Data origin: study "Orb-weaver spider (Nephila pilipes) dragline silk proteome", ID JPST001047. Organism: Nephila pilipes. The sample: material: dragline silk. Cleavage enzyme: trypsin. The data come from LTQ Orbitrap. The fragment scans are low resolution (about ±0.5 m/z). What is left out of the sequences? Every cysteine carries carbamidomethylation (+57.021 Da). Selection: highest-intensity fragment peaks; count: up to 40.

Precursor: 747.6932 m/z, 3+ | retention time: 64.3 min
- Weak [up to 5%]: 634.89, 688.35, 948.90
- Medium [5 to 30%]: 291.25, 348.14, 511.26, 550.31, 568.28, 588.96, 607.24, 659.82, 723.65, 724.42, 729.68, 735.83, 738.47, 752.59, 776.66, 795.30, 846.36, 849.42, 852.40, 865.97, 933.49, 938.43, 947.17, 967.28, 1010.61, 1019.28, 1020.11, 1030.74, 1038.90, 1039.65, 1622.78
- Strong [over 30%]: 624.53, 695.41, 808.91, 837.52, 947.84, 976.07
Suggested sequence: GPGQQGPGGLGGAAAAAAGGLGGYGSGQ, fairly high
Mods: none; Calculated monoisotopic mass: 2240.0570 Da; Intensity explained: 80%; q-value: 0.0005; Protein match: Major ampullate spidroin 2A variant 3 (MaSp2A3, A0A8X6QY56); Taxon: Nephila pilipes; Observed mass: 2240.058 Da; Cleavage: one end was not made by the enzyme; Residues whose order the peaks leave open: G1-L10, G11-A15, G27-Q28
Fragment annotation: 291.25 y3, 348.14 y4, 511.26 y5, 550.31 y6-18, 568.28 y6, 588.96 b15^2, 607.24 y7-18, 624.53 b16^2, 659.82 b17^2, 695.41 b18^2, 723.65 b19^2, 738.47 y8, 752.59 b20^2, 795.30 y9, 808.91 b21^2, 837.52 b22^2, 849.42 b10, 852.40 y10, 865.97 b23^2, 938.43 b24-18^2, 947.84 b24^2, 976.07 b25^2, 1010.61 b26-18^2, 1019.28 b26^2, 1038.90 b27-18^2